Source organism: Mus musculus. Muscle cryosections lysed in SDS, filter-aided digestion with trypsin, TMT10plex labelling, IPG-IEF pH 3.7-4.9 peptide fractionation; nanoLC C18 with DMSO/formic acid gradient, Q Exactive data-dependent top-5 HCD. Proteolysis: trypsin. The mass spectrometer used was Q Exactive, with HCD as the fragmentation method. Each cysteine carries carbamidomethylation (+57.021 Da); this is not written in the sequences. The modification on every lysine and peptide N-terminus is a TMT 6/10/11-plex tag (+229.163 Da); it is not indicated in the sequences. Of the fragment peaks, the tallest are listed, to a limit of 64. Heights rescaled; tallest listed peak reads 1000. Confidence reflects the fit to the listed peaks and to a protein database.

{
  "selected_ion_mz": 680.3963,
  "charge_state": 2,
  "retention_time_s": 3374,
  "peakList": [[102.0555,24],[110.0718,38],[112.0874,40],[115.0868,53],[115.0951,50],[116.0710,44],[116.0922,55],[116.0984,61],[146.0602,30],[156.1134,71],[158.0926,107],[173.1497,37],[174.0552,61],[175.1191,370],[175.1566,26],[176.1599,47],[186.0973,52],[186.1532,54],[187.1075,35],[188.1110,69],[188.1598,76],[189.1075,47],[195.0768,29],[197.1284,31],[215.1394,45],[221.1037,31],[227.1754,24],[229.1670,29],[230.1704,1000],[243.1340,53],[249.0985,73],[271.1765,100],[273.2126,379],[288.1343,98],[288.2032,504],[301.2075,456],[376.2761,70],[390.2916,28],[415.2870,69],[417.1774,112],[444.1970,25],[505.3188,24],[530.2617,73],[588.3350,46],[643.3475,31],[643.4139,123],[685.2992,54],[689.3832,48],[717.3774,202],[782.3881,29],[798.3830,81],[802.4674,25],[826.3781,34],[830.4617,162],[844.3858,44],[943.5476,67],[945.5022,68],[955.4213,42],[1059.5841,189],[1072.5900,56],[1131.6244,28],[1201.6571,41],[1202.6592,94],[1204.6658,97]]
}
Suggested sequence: APW(kyn)ELLELR
Confidence in the match: 0.90
Molecular formula: C60[13C]4H103N14[15N]O17
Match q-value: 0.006
From protein: Tyrosine--tRNA ligase, cytoplasmic (Yars1, Q91WQ3)
Organism: Mus musculus
Order not fixed by the main ion series: P2-W3
Annotation:
intact tag 230.1704
y2 288.2032
b1 301.2075
a1 273.2126
y1 175.1191
b4 717.3774
y8 1059.5841
b5 830.4617
y5 643.4139
PW(kyn)E internal 417.1774
y1-17 158.0926
y2-17 271.1765
PW(kyn) internal 288.1343
PW(kyn)EL internal 530.2617
y7-17 945.5022
b6 943.5476
b7 1072.5900
EL internal 243.1340
a4 689.3832
b3 588.3350
EL-28 internal 215.1394
immonium R-17 112.0874
PW(kyn)ELL internal 643.3475
a5 802.4674
LL internal 227.1754
immonium E 102.0555